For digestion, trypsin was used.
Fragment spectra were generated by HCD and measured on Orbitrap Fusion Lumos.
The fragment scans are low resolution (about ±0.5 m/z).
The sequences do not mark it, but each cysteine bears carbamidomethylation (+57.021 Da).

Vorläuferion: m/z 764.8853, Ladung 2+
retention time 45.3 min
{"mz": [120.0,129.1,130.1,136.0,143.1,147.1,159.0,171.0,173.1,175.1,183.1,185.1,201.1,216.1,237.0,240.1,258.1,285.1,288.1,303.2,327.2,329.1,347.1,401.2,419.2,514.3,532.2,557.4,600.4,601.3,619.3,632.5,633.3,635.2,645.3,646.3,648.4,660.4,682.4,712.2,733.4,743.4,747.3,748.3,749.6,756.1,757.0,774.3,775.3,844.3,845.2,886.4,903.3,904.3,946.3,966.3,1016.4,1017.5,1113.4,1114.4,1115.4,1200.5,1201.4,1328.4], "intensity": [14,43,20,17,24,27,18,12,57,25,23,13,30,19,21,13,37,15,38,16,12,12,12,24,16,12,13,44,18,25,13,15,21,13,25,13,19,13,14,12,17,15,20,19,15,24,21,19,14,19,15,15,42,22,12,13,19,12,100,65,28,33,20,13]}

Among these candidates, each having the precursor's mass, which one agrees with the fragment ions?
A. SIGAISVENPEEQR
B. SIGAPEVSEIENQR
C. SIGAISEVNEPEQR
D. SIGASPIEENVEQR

D, that is, SIGASPIEENVEQR. b and y ions that find a matching peak: 9 for A, 8 for B, 9 for C and 14 for D.

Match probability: 99%
Assignments: {"175.1": "y1+", "303.2": "y2+", "645.3": "y5+", "774.3": "y6+", "903.3": "y7+", "1016.4": "y8+", "1113.4": "y9+", "557.4": "y9++", "1200.5": "y10+", "201.1": "b2+", "258.1": "b3+", "329.1": "b4+", "285.1": "y2-H2O+", "183.1": "b2-H2O+", "240.1": "b3-H2O+", "173.1": "a2+", "756.1": "precursor-H2O++", "646.3": "y5+ iso1", "904.3": "y7+ iso1", "1017.5": "y8+ iso1", "1114.4": "y9+ iso1", "1201.4": "y10+ iso1"}